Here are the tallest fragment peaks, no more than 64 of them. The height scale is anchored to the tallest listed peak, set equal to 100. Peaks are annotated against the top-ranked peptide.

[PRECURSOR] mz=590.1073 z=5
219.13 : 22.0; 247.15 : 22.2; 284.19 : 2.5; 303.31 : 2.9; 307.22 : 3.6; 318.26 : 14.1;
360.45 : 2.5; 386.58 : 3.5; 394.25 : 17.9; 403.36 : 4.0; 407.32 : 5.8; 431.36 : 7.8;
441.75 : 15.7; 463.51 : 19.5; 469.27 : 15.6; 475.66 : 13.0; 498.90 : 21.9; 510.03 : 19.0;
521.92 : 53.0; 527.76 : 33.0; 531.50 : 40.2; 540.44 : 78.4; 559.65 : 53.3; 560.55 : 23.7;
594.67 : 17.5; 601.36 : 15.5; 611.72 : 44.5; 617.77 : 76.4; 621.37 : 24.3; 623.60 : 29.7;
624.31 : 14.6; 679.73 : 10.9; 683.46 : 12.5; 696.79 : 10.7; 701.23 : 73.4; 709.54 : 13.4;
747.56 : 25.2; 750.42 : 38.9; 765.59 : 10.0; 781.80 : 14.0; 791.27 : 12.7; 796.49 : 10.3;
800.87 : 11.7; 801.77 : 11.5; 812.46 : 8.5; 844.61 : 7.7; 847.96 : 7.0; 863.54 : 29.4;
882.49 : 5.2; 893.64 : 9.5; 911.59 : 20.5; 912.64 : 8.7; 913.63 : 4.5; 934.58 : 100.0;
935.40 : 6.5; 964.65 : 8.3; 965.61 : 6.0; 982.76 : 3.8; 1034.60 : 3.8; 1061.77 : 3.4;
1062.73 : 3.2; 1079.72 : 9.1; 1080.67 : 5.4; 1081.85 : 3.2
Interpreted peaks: y3 (303.31), b15+++ (498.90), b16+++ (527.76), y10++ (540.44), b18+++ (594.67), b12++ (611.72), b19+++ (623.60), y6 (709.54), b15++ (747.56), b16++ (791.27), y7 (796.49), y8 (911.59), y8 13C (912.64), b19++ (934.58), b10-H2O (1034.60), y10 (1079.72), y10 13C (1080.67)
ID: (cam)-KPPRPGAPGHLGSLASLSSPADSYNEGVK (confidence 0.20); or KPPRPGAPGH(cam)LGSLASLSSPADSYNEGVK (confidence 0.10)
The doubt is over which residue is modified.

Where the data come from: The specimen is from Homo sapiens. Experimental condition: strain: MDA-MB-231; material: cells; extract: avidin pulldown of biotinylated proteins. Proteins were digested with trypsin. Acquisition was done on LTQ Orbitrap Velos. MS2 resolution: low (0.5 m/z tolerance).